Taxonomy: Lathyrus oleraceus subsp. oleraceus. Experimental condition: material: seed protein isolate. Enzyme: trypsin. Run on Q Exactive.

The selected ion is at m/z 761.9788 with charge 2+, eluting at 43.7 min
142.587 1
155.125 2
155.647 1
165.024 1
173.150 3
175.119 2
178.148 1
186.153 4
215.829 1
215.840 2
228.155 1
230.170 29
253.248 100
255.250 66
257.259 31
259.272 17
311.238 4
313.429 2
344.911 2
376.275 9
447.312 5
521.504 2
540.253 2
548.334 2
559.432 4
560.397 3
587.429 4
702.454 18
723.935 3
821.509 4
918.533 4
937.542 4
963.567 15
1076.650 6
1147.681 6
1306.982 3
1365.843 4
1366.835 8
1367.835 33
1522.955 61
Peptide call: [TMT6plex]-K[TMT6plex]DFNLAK[TMT6plex] (confident)
Modified residues: a TMT 6/10/11-plex tag on the N-terminus, a TMT 6/10/11-plex tag on K1 and a TMT 6/10/11-plex tag on K7
Chemical formula: C62[13C]12H122N13[15N]3O17
Calculated monoisotopic mass: 1521.9487 Da
Error: -3.7 ppm
Intensity explained: 36%
Stretches of unproven order: F3-N4
Peaks accounted for: tag ion (230.170); y1 (376.275); y2 (447.312); a1 (559.432); y3 (560.397); b1 (587.429); b2 (702.454); y5 (821.509); y6-H2O (918.533); b4 (963.567); b5 (1076.650); b6 (1147.681); precursor (1522.955)